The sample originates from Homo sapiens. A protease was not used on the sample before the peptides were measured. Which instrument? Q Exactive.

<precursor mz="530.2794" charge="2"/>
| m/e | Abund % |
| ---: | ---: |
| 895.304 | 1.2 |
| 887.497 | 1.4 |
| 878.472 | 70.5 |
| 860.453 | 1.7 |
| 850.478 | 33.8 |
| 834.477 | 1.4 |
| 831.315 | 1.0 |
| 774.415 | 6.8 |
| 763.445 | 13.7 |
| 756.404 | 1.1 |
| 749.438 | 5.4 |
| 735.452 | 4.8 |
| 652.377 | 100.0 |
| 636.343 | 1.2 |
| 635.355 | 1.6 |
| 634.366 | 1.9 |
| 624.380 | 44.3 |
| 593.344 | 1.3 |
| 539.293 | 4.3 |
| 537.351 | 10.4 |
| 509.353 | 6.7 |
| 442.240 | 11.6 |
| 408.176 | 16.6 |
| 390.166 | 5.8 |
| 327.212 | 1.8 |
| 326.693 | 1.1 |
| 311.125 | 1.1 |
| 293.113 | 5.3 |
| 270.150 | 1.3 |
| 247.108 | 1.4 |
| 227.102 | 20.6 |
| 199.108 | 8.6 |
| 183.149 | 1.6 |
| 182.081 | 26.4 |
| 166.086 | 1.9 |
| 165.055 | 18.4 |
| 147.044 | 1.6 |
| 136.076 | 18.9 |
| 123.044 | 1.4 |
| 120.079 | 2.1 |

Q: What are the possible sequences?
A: DGIRPLPEY, 0.99

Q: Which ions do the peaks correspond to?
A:
182.081  y1
311.125  y2
408.176  y3
774.415  y6
887.497  y7
442.240  b4
539.293  b5
270.150  b5 2+
652.377  b6
326.693  b6 2+
878.472  b8
293.113  y2-H2O
390.166  y3-H2O
756.404  y6-H2O
634.366  b6-H2O
635.355  b6-NH3
624.380  a6
850.478  a8
199.108  internal-PE-CO
227.102  internal-PE
327.212  internal-GIR
136.076  imm Y

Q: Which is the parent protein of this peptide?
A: Mediator of RNA polymerase II transcription subunit 1 (MED1, Q15648), residues 1484 to 1492.

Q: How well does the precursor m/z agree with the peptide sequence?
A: Taking 530.2771 as the calculated m/z, the error equals +4.3 ppm.